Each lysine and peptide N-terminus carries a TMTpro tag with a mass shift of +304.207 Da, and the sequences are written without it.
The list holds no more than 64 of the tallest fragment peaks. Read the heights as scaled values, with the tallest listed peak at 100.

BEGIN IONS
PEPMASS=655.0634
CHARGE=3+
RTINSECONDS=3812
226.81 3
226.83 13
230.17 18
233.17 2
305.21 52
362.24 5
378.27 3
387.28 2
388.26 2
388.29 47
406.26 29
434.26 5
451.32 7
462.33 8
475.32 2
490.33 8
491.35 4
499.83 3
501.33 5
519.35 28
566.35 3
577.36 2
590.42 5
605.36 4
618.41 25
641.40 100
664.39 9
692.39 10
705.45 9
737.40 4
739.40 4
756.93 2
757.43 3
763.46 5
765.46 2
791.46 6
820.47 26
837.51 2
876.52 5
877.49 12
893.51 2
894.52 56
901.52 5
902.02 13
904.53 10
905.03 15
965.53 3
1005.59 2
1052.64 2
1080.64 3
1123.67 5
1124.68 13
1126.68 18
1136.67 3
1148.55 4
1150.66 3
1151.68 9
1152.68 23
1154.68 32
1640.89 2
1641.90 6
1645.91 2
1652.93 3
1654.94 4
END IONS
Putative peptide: EPLFSSKDK [tentative, 50%]; else ELGFVDKDK [speculative, 5%]; else anything else [tentative, 45%]
Different peptides fit this precursor.
Observed mass: 1962.168 Da
Fragment annotation under the best match: cleaved tag (305.21), a1 (406.26), b1 (434.26), y1 (451.32), y3 2+ (499.83), y2 (566.35), b8 2+ (756.93), b8 2+ isotope (757.43), a4 (763.46), y8 2+ (765.46), b4 (791.46), b6 (965.53)

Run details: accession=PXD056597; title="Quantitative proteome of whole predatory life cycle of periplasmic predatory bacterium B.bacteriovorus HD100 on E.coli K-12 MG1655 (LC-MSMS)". The sample was taken from Bdellovibrio bacteriovorus HD100. Recorded for this sample: strain: HD100 and K-12 MG1655; material: cell pellet; genotype: wild type; medium: Ca/HEPES buffer. Enzyme: trypsin. MS/MS acquired on Orbitrap Fusion Lumos.